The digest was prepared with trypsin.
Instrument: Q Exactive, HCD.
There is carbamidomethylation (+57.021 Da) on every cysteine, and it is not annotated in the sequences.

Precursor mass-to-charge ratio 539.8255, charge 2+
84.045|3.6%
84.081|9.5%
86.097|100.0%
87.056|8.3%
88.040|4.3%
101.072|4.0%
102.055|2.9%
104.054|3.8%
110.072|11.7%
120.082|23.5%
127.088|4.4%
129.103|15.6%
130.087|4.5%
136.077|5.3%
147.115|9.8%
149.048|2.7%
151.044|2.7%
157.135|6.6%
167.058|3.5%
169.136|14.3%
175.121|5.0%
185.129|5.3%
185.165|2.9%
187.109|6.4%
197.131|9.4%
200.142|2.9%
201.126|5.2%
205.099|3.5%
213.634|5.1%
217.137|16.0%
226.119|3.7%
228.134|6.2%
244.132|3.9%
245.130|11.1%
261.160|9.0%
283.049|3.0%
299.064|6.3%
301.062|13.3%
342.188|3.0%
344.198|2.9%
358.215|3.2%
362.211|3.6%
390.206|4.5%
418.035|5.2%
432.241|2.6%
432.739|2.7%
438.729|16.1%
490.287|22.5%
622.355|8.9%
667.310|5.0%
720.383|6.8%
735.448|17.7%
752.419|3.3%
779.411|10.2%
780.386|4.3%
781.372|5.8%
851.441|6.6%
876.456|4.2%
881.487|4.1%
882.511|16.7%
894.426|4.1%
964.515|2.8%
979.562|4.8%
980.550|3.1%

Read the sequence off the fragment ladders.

The precursor has m/z 539.8255 and charge 2+, which gives a neutral mass of 1077.636 Da.

Starting from water plus a proton (19.018), the y series reads from the C-terminus:
y1 147.115: +128.097 = K
y2 261.160: +114.045 = N
y? 622.355: +361.195 = residues left unassigned
y? 735.448: +113.093 = L/I
y? 882.511: +147.063 = F
y? 979.562: +97.051 = P
MH+ minus the last y ion: 99.08 = V

In the b series, reading runs from the N-terminus and begins at a proton (1.007):
b2 197.131: +196.124 = maybe P + V; order not shown
b3 344.198: +147.067 = F

Reading, N- to C-terminus: VPFL{361.195}NK (unresolved stretches are given as masses). Mass does not tell L from I, so L stands for either.

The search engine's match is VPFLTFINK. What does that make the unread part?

The gap of 361.195 is TFI, calculated 361.200.
Total: 1077.622 Da calculated, 1077.636 Da from the precursor.

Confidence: near certain
Ion assignments:
84.081,imm. K-NH3
86.097,imm. L/I
87.056,imm. N
120.082,imm. F
129.103,y(1)-H2O+
130.087,y(1)-NH3+
147.115,y(1)+
169.136,a(2)+
197.131,b(2)+
200.142,int(IN-CO)
228.134,int(IN)
244.132,y(2)-NH3+
245.130,int(PF)
261.160,y(2)+
344.198,b(3)+
358.215,int(PFL)
362.211,int(FLT)
490.287,y(8)++
622.355,y(5)+
735.448,y(6)+
882.511,y(7)+
979.562,y(8)+